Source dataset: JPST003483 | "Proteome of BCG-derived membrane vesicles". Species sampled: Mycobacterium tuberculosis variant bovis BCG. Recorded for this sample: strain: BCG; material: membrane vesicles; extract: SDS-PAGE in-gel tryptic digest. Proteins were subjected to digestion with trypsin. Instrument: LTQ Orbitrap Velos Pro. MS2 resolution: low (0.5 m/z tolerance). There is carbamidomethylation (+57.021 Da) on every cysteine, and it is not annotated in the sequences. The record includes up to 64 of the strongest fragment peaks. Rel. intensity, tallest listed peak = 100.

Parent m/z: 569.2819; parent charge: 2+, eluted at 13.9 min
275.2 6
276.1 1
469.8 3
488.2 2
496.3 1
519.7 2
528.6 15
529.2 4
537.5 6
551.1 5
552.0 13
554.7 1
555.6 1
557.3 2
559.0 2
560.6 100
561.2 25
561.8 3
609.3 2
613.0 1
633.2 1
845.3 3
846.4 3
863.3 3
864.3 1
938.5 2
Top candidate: QATGM(+15.99)ATADKK
Confidence: firm, 99%
Modified residues: oxidation on M5; Calculated monoisotopic mass: 1136.5496 Da; Precursor mass error: -0.3 ppm; Explained intensity: 68%; Bond coverage: 2 of 10; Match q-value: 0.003; Protein match: Trehalose monomycolate exporter MmpL3 (mmpL3, P9WJV5); Residues: 116-126; Cleavage: one end was not made by the enzyme; Order not shown by the fragments: Q1-A2, T3-D9
Ions assigned:
275.2 6 y2
276.1 1 ?
469.8 3 y9^2
488.2 2 ?
496.3 1 ?
519.7 2 ?
528.6 15 ?
529.2 4 ?
537.5 6 ?
551.1 5 ?
552.0 13 ?
554.7 1 ?
555.6 1 ?
557.3 2 ?
559.0 2 ?
560.6 100 prec-H2O^2
561.2 25 prec-NH3^2
561.8 3 ?
609.3 2 ?
613.0 1 ?
633.2 1 ?
845.3 3 b9-H2O
846.4 3 ?
863.3 3 b9
864.3 1 b9+i
938.5 2 ?